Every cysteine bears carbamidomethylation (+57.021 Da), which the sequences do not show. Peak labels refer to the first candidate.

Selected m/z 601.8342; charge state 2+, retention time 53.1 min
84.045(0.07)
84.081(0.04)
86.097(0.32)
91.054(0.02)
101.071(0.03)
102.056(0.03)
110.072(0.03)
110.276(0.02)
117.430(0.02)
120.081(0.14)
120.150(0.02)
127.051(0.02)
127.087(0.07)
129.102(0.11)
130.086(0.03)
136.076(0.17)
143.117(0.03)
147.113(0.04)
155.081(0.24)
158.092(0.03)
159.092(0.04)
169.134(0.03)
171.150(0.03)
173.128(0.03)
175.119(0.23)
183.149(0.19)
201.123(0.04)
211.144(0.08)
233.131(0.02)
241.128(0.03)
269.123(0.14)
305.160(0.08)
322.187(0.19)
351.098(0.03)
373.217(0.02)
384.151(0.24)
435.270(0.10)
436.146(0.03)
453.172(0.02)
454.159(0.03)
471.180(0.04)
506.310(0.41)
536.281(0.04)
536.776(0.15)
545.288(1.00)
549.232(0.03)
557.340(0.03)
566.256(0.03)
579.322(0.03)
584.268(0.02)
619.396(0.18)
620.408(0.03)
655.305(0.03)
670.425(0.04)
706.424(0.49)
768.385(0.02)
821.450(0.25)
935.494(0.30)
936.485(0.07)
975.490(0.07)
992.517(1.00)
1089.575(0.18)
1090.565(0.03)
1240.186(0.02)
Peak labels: {"Imm-L/I": 86.097, "Imm-F": 120.081, "int(PG-CO)": 127.087, "int(PG)": 155.081, "y1-NH3": 158.092, "int(SI-CO)": 173.128, "y1": 175.119, "a2": 183.149, "int(SI)": 201.123, "b2": 211.144, "int(PGN)": 269.123, "y2-NH3": 305.160, "y2": 322.187, "int(PGND)": 384.151, "y3": 435.270, "int(PGNDS)": 471.180, "y4": 506.310, "y10-H2O++": 536.281, "y10-NH3++": 536.776, "y10++": 545.288, "b6-H2O": 566.256, "b6": 584.268, "y5": 619.396, "y6": 706.424, "b8": 768.385, "y7": 821.450, "y8": 935.494, "y9-NH3": 975.490, "y9": 992.517, "y10": 1089.575}
Candidate: LPGNDSIAIFR
Certainty: 99%
Chemical formula: C54H87N15O16
Theoretical neutral mass: 1201.6455 Da
From protein: Branched-chain amino acid aminotransferase (SMACR_01473, A0A8S8ZVB6)
Protein positions: 74-84
Neutral mass: 1201.654 Da

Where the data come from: The sample is from Sordaria macrospora. Sample conditions: genotype: wild type; medium: SWG medium. The protease used was trypsin. Peptides were fragmented with HCD and the spectra were recorded on Q Exactive HF.